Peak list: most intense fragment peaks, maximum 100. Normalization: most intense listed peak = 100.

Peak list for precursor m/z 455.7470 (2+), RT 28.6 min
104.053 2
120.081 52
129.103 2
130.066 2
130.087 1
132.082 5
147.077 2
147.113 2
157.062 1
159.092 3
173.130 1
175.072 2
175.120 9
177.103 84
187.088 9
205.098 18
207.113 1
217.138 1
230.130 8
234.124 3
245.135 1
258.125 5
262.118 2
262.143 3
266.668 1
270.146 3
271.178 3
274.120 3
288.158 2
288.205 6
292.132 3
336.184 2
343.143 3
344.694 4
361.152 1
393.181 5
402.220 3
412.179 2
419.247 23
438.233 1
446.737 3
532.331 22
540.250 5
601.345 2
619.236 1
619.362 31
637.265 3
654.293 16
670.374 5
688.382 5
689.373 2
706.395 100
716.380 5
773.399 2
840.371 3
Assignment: GFSSLMIR
Confidence: confident
PTMs: none
Theoretical neutral mass: 909.4742 Da
Explained intensity: 81%
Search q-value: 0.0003
Protein: DNA-directed RNA polymerase subunit beta' (rpoC, A0A4P6HIE3)
Protein positions: 871-878
Identified fragments: 706.395 y6+, 177.103 a2+, 120.081 F immonium, 619.362 y5+, 419.247 y3+, 532.331 y4+, 205.098 b2+, 175.120 y1+, 187.088 b2-H2O+, 288.205 y2+, 688.382 y6-H2O+, 344.694 y6-H2O++, 271.178 y2-NH3+, 402.220 y3-NH3+, 292.132 b3+, 270.146 int(SSL-H2O), 446.737 p-H2O++, 274.120 b3-H2O+, 104.053 M immonium, 689.373 y6-NH3+, 288.158 int(SSL), 175.072 int(SS), 147.077 int(SS-CO), 361.152 b4-H2O+, 157.062 int(SS-H2O), 245.135 int(LM), 217.138 int(LM-CO), 266.668 y4++

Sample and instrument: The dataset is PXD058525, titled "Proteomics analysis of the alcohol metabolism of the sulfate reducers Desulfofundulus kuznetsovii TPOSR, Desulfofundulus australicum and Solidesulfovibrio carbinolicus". The digesting enzyme was trypsin. Acquisition: HCD on Orbitrap Exploris 480.